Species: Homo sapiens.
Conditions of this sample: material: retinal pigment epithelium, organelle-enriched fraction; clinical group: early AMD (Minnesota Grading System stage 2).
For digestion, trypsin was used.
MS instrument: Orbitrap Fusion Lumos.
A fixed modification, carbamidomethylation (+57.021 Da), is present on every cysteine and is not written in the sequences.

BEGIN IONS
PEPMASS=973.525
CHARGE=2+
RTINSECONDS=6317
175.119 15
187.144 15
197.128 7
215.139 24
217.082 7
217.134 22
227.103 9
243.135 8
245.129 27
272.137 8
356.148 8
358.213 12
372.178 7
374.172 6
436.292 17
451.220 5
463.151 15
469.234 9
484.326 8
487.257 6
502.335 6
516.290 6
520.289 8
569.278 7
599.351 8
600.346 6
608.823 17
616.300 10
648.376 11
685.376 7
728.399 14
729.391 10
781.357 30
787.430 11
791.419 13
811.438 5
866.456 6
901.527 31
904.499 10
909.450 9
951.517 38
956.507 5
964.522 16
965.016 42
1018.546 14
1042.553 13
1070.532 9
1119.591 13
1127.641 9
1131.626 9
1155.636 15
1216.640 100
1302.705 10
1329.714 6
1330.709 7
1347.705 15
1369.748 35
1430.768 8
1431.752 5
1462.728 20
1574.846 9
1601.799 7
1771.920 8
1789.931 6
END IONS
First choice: TLLRDESLNIFQNLNR
Match probability: 99%
Elemental formula: C84H140N26O27 | Theoretical neutral mass: 1945.0381 Da | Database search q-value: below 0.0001 | Source protein: Rod cGMP-specific 3',5'-cyclic phosphodiesterase subunit alpha (PDE6A, P16499) | Species: Homo sapiens | Order not fixed by the main ion series: T1-L2, L3-R4, N13-N15
Assigned peaks:
m/z 175.119: y(1)
m/z 187.144: a(2)
m/z 197.128: b(2)-H2O
m/z 215.139: b(2)
m/z 272.137: y(2)-NH3
m/z 484.326: b(4)
m/z 516.290: y(4)
m/z 599.351: b(5)
m/z 728.399: b(6)
m/z 791.419: y(6)
m/z 866.456: y(14)++
m/z 904.499: y(7)
m/z 964.522: parent-H2O++
m/z 965.016: parent-NH3++
m/z 1018.546: y(8)
m/z 1042.553: b(9)
m/z 1127.641: a(10)
m/z 1131.626: y(9)
m/z 1155.636: b(10)
m/z 1302.705: b(11)
m/z 1347.705: y(11)
m/z 1430.768: b(12)
m/z 1462.728: y(12)
m/z 1601.799: y(13)-NH3
m/z 1771.920: b(15)